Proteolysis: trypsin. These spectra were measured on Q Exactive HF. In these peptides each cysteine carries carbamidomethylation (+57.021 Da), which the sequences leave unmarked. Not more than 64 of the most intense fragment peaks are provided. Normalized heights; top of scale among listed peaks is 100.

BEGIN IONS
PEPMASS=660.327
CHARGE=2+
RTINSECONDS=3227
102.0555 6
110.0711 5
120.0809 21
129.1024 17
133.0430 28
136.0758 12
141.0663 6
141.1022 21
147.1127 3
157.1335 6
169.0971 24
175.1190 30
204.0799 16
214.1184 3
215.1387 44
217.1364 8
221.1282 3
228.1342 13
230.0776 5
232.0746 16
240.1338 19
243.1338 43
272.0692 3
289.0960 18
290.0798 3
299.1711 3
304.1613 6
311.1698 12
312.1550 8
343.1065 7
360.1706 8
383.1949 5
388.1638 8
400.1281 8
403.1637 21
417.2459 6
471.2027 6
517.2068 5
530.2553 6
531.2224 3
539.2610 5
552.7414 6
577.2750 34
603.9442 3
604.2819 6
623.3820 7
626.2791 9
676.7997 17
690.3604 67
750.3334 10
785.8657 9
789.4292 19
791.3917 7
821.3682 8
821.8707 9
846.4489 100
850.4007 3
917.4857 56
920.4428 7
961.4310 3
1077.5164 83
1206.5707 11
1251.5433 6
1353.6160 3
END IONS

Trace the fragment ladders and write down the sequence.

With m/z 660.327 and charge 2+, the precursor has a neutral mass of 1318.639 Da.

Beginning at water plus a proton (19.018), read the y ions from the C-terminus:
y1 175.1190: +156.1012 = R
y2 304.1613: +129.0423 = E
y3 417.2459: +113.0846 = L/I
y4 577.2750: +160.0291 = C(+57.02)
y5 690.3604: +113.0854 = L/I
y6 789.4292: +99.0688 = V
y7 846.4489: +57.0197 = G
y8 917.4857: +71.0368 = A
y9 1077.5164: +160.0307 = C(+57.02)
Final y -> MH+: 242.13 = tentatively E + L/I, or K + N, order unknown

Take a proton (1.007) as the start and read the b series from the N-terminus:
b2 243.1338: +242.1265 = tentatively E + L/I, or K + N, order unknown
b3 403.1637: +160.0299 = C(+57.02)
b ion 531.2224: +128.0587 = tentatively Q, or A + G, order unknown

So far the sequence reads [242.1265]CAGVLCLER, with masses in place of the unread parts. L = Leu or Ile.

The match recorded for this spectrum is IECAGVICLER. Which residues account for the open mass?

242.1265: IE, 242.127 by calculation
The whole peptide comes to 1318.637 Da, against 1318.639 measured.

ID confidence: very high, 99%
Labelled peaks:
- 175.1190: y1
- 304.1613: y2
- 417.2459: y3
- 577.2750: y4
- 690.3604: y5
- 789.4292: y6
- 846.4489: y7
- 917.4857: y8
- 1077.5164: y9
- 539.2610: y9++
- 243.1338: b2
- 403.1637: b3
- 531.2224: b5
- 530.2553: y9-H2O++
- 215.1387: a2
- 204.0799: CA-CO internal
- 228.1342: AGV internal
- 232.0746: CA internal
- 272.0692: EC-H2O internal
- 289.0960: CAG internal
- 290.0798: EC internal
- 388.1638: CAGV internal
- 102.0555: imm E
- 133.0430: imm C(cam)